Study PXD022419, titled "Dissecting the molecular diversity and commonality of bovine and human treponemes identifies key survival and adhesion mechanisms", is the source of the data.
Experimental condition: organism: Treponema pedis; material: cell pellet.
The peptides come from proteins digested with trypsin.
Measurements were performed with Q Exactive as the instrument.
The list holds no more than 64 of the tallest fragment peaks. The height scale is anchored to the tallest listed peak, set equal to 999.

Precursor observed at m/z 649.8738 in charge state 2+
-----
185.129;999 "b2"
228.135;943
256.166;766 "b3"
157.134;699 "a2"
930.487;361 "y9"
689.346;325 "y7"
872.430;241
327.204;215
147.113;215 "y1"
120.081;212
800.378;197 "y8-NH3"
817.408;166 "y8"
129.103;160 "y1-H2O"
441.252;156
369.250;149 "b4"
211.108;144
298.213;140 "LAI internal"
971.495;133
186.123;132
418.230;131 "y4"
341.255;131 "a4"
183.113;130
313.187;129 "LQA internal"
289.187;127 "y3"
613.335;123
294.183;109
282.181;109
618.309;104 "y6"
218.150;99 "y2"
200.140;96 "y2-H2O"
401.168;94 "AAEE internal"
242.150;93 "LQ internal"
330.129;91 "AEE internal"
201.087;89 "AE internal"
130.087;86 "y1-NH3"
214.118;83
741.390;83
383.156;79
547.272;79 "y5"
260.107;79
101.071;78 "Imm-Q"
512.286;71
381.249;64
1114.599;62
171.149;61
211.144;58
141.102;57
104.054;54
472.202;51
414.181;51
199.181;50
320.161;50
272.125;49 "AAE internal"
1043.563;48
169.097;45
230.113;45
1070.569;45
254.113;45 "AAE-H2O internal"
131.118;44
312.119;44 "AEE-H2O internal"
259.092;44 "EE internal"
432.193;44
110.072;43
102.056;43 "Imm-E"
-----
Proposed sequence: ALAILQAAEEAAK, very strong, 99%
Modifications: none; Molecular formula: C57H99N15O19; Precursor mass error: +6.8 ppm; Bond coverage: 11 of 12; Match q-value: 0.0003; From protein: Citrate lyase subunit beta (citE, S6A8Z0); Residues whose order the peaks leave open: A1-L2
Further peaks fit a co-eluting peptide: INVVMQTAFFK, 2+, precursor 649.35. Ions: b2 228.135, y2 294.183, b3 327.204, y3 441.252, y4 512.286, y5 613.335, y6 741.390, y7 872.430, y9 1070.569